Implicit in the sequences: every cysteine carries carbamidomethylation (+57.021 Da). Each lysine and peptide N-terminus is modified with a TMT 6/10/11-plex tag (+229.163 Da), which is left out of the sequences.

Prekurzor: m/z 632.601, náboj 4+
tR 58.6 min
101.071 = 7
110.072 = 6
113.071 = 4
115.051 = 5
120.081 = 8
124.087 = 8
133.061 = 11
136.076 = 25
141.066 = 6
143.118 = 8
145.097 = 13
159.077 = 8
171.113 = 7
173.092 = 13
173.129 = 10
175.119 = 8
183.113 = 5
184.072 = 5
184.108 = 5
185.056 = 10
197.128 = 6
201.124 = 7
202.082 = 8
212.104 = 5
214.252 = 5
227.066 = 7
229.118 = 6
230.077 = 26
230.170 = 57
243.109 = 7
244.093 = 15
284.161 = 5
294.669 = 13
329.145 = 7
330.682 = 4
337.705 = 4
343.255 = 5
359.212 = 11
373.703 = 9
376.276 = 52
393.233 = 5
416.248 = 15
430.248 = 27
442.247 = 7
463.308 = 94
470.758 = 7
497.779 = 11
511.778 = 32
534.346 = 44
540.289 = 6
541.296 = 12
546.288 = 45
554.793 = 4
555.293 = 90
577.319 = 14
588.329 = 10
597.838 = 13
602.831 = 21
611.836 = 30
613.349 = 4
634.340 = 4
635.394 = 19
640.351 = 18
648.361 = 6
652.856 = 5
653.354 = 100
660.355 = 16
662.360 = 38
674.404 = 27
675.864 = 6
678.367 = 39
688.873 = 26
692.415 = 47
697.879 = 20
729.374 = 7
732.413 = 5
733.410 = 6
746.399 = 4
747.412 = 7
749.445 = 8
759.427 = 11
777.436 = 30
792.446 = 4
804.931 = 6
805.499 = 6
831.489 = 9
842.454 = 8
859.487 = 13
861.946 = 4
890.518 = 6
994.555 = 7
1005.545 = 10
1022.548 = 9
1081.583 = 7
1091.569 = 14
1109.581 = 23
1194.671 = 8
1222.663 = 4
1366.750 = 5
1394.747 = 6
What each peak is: 136.076 immonium Y | 141.066 internal TG-H2O | 143.118 internal GL-CO | 145.097 internal TA-CO | 159.077 internal TG | 171.113 internal GL | 173.092 internal TA | 173.129 internal SI-CO | 183.113 internal SI-H2O | 201.124 internal SI | 202.082 internal N[+0.9840]N-CO | 230.077 internal N[+0.9840]N | 230.170 cleaved tag | 294.669 b(3)++ | 329.145 internal VN[+0.9840]N | 337.705 y(5)-H2O++ | 373.703 b(5)++ | 376.276 y(1) | 430.248 b(6)++ | 463.308 y(2) | 511.778 b(7)++ | 534.346 y(3) | 546.288 b(8)-H2O++ | 555.293 b(8)++ | 588.329 b(3) | 611.836 b(9)++ | 635.394 y(4) | 662.360 b(10)++ | 674.404 y(5)-H2O | 688.873 b(11)-H2O++ | 692.415 y(5) | 697.879 b(11)++ | 729.374 b(5)-NH3 | 746.399 b(5) | 747.412 b(12)++ | 804.931 b(13)++ | 805.499 y(6) | 831.489 a(6) | 842.454 b(6)-NH3 | 859.487 b(6) | 861.946 b(14)++ | 994.555 a(7) | 1022.548 b(7) | 1081.583 a(8) | 1091.569 b(8)-H2O | 1109.581 b(8) | 1194.671 a(9) | 1222.663 b(9) | 1366.750 a(11) | 1394.747 b(11)
Peptide call: RSDTGLYSITAVN[+0.9840]NLGTASK - 0.75 or RSDTGLYSITAVNN[+0.9840]LGTASK - 0.20
Source protein: Titin (Ttn, A2ASS6)
Location: 17977-17996
Organism: Mus musculus

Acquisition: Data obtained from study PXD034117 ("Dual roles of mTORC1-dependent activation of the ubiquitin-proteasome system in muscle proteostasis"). The analysed material came from Mus musculus. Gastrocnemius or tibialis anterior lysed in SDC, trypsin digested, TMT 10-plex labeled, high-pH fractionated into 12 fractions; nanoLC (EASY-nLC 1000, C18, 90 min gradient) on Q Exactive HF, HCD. Sample details: material: skeletal muscle. Proteolysis was carried out with trypsin. Which instrument? Q Exactive HF.